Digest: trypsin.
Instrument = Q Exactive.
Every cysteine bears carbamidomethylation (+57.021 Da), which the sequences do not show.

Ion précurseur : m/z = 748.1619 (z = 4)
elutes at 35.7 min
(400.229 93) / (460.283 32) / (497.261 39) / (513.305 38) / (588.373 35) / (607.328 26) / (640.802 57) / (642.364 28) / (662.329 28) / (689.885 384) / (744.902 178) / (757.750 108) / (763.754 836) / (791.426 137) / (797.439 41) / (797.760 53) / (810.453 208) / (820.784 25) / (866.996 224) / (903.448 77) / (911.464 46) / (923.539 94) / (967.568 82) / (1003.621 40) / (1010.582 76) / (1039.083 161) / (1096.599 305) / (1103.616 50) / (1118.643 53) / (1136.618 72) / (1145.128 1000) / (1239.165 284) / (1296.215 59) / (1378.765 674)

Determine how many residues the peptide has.
The peptide is 28 residues long.

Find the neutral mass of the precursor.
Neutral mass = 4 × (m/z − 1.00728) = 2988.618 Da.

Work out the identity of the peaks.
y21++	1145.128
y21+++	763.754
y12	1378.765
y12++	689.885
y20++	1096.599
y23++	1239.165
y15++	866.996
y14++	810.453
y13-H2O++	744.902
y19++	1039.083
y16++	923.539
y18++	1010.582
y21-NH3++	1136.618
y10	1118.643
y22+++	797.439
y9	1003.621
b5	513.305
y5	588.373
y4	460.283

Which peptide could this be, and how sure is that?
SIAQISTPDGSSLLLQPYDKSSLKAIEK [99%]

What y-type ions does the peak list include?
y4, y5, y9, y10, y12, y14, y15, y16, y18, y19, y20, y21, y22 and y23.

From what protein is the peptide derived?
Ribosome-recycling factor, chloroplastic (RRF, Q9M1X0), residues 143 to 170 (not unique: other genes encoding it, 2).

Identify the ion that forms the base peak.
Peak at m/z 1145.128, assigned y21++: the last 21 residues (PDGSSLLLQPYDKSSLKAIEK), charge 2+.